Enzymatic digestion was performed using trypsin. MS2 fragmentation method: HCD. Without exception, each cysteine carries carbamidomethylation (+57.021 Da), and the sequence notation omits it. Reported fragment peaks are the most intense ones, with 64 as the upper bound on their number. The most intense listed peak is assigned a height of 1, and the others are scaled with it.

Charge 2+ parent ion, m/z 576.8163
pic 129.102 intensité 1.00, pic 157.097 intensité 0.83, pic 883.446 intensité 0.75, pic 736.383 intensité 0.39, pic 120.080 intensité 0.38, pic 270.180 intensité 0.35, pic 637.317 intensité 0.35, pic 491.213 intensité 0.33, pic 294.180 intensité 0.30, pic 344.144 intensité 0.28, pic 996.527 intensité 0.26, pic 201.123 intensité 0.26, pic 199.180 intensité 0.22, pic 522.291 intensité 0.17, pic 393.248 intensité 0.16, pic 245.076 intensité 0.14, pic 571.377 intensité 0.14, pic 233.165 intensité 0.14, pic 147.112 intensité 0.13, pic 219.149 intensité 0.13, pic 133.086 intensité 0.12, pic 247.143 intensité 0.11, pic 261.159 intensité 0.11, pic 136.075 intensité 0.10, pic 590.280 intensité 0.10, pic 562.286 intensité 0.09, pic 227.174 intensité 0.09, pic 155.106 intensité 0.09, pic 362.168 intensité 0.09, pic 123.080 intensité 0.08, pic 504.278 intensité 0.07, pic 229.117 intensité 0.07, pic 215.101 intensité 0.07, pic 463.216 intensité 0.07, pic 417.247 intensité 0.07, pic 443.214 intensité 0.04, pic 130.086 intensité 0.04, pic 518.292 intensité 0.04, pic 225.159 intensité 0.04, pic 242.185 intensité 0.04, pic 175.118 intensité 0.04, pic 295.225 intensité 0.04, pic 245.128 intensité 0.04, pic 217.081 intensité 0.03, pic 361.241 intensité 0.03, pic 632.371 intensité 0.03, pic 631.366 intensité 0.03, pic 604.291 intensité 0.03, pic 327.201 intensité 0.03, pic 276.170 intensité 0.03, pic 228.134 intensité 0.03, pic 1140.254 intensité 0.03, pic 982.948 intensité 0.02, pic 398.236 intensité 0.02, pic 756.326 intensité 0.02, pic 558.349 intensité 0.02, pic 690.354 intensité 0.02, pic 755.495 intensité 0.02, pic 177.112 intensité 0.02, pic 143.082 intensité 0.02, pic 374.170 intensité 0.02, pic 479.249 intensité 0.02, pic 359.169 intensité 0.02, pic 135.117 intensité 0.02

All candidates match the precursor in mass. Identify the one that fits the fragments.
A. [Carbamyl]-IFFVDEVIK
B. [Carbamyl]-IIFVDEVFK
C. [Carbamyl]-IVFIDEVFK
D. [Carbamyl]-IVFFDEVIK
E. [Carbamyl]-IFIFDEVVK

The answer is [Carbamyl]-IIFVDEVFK, option B. In terms of matched b and y ions, the counts are 3 for A, 11 for B, 7 for C, 3 for D and 5 for E.

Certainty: 0.99
Peak identities: 147.112 -> y1, 294.180 -> y2, 393.248 -> y3, 522.291 -> y4, 637.317 -> y5, 736.383 -> y6, 883.446 -> y7, 996.527 -> y8, 157.097 -> b1, 270.180 -> b2, 417.247 -> b3, 130.086 -> y1-NH3, 276.170 -> y2-H2O, 504.278 -> y4-H2O, 129.102 -> a1, 242.185 -> a2, 201.123 -> internal EV-CO, 215.101 -> internal VD, 217.081 -> internal DE-CO, 219.149 -> internal FV-CO, 229.117 -> internal EV, 233.165 -> internal IF-CO, 245.076 -> internal DE, 247.143 -> internal FV, 261.159 -> internal IF, 344.144 -> internal VDE, 362.168 -> internal FVD, 443.214 -> internal VDEV, 491.213 -> internal FVDE, 120.080 -> F immonium